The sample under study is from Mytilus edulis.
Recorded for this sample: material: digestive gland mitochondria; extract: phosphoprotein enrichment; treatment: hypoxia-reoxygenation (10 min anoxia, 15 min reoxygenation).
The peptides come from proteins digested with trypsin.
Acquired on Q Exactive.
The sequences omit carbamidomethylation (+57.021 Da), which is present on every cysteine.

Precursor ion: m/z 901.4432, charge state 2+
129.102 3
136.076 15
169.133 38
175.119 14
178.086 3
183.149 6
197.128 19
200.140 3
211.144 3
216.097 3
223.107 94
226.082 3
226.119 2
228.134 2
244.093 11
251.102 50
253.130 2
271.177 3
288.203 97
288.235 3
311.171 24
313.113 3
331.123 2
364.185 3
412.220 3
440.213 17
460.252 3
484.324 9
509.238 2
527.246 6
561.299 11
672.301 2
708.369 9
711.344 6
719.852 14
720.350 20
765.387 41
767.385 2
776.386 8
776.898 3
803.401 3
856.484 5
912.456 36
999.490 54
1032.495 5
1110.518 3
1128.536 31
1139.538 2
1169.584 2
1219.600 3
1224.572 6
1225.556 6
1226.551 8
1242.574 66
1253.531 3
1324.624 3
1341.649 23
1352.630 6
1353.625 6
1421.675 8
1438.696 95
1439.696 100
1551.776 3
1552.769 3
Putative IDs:
#1 SYLPVNESFGFTGDLR (confident, 99%)
Theoretical neutral mass: 1800.8683 Da
Mass error: +2.0 ppm
Explained intensity: 93%
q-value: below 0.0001
Protein match: EEF2 (MEDL_35981, A0A8S3SN06)
Location: 160-175
Order not shown by the fragments: S1-Y2, G13-D14
Assignments: 175.119 -> y1 +R, 288.203 -> y2 +L, 460.252 -> y4 +GD, 561.299 -> y5 +T, 708.369 -> y6 +F, 765.387 -> y7 +G, 912.456 -> y8 +F, 999.490 -> y9 +S, 1128.536 -> y10 +E, 1242.574 -> y11 +N, 1341.649 -> y12 +V, 1438.696 -> y13 +P, 719.852 -> y13++, 1551.776 -> y14 +L, 776.386 -> y14++, 251.102 -> b2 +SY, 364.185 -> b3 +L, 803.401 -> b7, 271.177 -> y2-NH3, 1110.518 -> y10-H2O, 1225.556 -> y11-NH3, 1421.675 -> y13-NH3, 711.344 -> y13-NH3++, 767.385 -> y14-H2O++, 1324.624 -> b12-H2O, 223.107 -> a2, 169.133 -> PV-CO internal, 183.149 -> LP-CO internal, 197.128 -> PV internal, 211.144 -> LP internal, 216.097 -> NE-CO internal, 226.082 -> NE-H2O internal, 244.093 -> NE internal, 311.171 -> PVN internal, 313.113 -> NES-H2O internal, 331.123 -> NES internal, 440.213 -> PVNE internal, 527.246 -> PVNES internal, 136.076 -> Imm-Y, 720.350 -> y13++ M+1, 1226.551 -> y11-NH3 M+1, 1439.696 -> y13 M+1, 1552.769 -> y14 M+1